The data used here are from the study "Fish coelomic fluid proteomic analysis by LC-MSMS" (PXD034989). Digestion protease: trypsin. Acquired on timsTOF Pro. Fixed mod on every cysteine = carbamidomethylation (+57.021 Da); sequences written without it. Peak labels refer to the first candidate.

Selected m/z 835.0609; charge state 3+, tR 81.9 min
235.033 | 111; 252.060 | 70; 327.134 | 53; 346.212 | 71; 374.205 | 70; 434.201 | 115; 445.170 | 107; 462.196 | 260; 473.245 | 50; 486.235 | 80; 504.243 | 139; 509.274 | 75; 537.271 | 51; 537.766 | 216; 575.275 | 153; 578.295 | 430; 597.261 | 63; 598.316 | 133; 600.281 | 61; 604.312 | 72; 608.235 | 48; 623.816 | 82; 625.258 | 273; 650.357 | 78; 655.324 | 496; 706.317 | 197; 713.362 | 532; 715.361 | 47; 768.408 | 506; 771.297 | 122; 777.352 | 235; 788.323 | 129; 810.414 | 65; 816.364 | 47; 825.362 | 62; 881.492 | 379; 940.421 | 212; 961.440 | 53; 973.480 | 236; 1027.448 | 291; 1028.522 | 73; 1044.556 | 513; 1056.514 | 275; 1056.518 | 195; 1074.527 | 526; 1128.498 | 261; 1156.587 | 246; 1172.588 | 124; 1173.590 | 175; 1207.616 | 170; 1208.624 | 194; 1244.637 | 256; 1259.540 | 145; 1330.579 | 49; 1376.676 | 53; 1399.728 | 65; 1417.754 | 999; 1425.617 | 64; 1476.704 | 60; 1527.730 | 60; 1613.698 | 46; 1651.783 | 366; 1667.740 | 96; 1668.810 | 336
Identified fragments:
  462.196 y8-NH3^2
  486.235 b4
  504.243 y4
  575.275 y5
  600.281 int(PQM[+15.9949]IN)
  706.317 y6
  713.362 b6
  777.352 y7
  810.414 b7
  940.421 y8
  973.480 b8
  1027.448 y9
  1056.518 b9-H2O
  1074.527 b9
  1128.498 y10
  1156.587 b10-NH3
  1173.590 b10
  1244.637 b11
  1259.540 y11
  1330.579 y12
  1476.704 b13
Candidates, best first:
1) LPQM[+15.9949]INPYTVAMTSYAMANENK - 98%
PTMs: oxidation on M4
Precursor error: +0.6 ppm
Explained intensity: 37%
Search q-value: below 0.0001
Measured neutral mass: 2502.161 Da